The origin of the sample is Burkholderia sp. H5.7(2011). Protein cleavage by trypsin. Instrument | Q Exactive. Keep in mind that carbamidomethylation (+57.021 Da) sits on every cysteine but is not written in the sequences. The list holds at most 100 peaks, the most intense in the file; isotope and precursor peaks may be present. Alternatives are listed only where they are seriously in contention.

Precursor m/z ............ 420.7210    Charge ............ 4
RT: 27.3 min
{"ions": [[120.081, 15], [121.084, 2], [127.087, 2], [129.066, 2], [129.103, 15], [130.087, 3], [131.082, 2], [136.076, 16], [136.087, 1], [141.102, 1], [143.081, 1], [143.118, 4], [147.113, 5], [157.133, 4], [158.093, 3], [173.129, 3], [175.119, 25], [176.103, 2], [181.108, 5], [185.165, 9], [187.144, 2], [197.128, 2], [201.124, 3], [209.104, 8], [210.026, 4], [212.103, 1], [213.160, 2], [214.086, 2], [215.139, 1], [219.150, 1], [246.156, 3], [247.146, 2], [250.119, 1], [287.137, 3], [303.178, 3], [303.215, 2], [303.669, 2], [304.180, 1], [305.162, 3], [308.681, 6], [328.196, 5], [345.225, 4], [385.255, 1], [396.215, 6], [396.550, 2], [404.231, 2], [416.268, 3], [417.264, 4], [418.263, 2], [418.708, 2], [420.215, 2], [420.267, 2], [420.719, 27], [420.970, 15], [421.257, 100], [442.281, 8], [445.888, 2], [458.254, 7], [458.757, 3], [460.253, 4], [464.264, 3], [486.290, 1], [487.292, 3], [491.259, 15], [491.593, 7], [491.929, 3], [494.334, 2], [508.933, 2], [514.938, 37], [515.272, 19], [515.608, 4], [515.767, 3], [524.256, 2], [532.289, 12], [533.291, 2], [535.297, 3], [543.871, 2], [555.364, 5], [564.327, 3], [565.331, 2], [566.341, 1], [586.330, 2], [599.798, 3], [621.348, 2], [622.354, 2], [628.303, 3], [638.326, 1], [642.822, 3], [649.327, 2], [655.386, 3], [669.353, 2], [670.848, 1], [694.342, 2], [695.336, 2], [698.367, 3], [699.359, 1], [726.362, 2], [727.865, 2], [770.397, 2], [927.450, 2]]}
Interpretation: HAGIDRDALDRDVAR
ID confidence: very strong
Calculated monoisotopic mass: 1678.8499 Da
Error: +3.0 ppm
Share of listed intensity explained: 40%
Bond coverage: 10 of 14
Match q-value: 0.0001
Measured neutral mass: 1678.855 Da
Order taken from the database: G3-D5, R6-D7, L9-D10
Fragment assignments: 158.093 [y1-17], 175.119 [y1], 181.108 [a2], 209.104 [b2], 246.156 [y2], 308.681 [y5(2+)], 328.196 [y3-17], 345.225 [y3], 396.215 [y10(3+)], 396.550 [y10(3+) isotope], 418.708 [b8(2+)], 420.719 [p(4+)], 420.970 [p(4+) isotope], 445.888 [b12(3+)], 458.254 [y8(2+)], 458.757 [y8(2+) isotope], 460.253 [y4], 491.259 [y13(3+)], 491.593 [y13(3+) isotope], 491.929 [y13(3+) 2nd isotope], 514.938 [y14(3+)], 515.272 [y14(3+) isotope], 515.608 [y14(3+) 2nd isotope], 642.822 [y11-17(2+)], 699.359 [y12-17(2+)], 727.865 [y13-17(2+)]